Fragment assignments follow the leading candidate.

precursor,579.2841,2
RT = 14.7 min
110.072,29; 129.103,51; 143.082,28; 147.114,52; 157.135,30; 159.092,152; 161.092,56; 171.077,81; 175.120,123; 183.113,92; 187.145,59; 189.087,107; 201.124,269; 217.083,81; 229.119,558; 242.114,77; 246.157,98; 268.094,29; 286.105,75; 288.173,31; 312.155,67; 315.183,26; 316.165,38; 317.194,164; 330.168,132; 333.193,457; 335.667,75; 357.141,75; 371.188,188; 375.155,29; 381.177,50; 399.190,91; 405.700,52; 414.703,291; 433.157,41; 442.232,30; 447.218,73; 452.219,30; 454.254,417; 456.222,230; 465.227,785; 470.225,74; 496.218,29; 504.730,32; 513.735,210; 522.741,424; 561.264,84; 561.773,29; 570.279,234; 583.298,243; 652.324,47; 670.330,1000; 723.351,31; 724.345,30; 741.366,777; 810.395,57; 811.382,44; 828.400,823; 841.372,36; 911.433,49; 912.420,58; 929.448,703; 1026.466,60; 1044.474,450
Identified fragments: 110.072 = imm. H | 143.082 = internal AA | 161.092 = internal TS-CO | 171.077 = internal TS-H2O | 175.120 = y1 | 189.087 = internal TS | 201.124 = a2 | 217.083 = internal DT | 229.119 = b2 | 246.157 = y2 | 312.155 = b3-H2O | 317.194 = y3 | 330.168 = b3 | 335.667 = y6^2 | 371.188 = y7^2 | 375.155 = internal DTSA | 399.190 = b4-H2O | 405.700 = y8-H2O^2 | 414.703 = y8^2 | 454.254 = y4 | 456.222 = y9-H2O^2 | 465.227 = y9^2 | 470.225 = b5-H2O | 513.735 = y10-H2O^2 | 522.741 = y10^2 | 570.279 = precursor-H2O^2 | 583.298 = y5 | 652.324 = y6-H2O | 670.330 = y6 | 723.351 = y7-H2O | 724.345 = y7-NH3 | 741.366 = y7 | 810.395 = y8-H2O | 828.400 = y8 | 841.372 = b8 | 911.433 = y9-H2O | 929.448 = y9 | 1026.466 = y10-H2O | 1044.474 = y10
Peptide matches: {"LDTSASEHAAR": "99%"}
Calculated monoisotopic mass: 1156.5473 Da
Explained intensity: 84%
Cleavages seen: 10 of 10
Protein match: ATP synthase gamma chain (atpG, Q72E03)
Protein positions: 235-245
Precursor neutral mass: 1156.554 Da
Specificity: one end was not made by the enzyme
Order taken from the database: none

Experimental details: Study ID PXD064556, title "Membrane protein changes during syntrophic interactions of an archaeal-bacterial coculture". The study's record names Nitratidesulfovibrio vulgaris str. Hildenborough and Methanococcus maripaludis S2. Sample conditions: material: whole cells; medium: CCMA medium, anaerobic, 37 °C; time: stationary phase. Digestion enzyme: trypsin. Instrument: Orbitrap Exploris 480, HCD.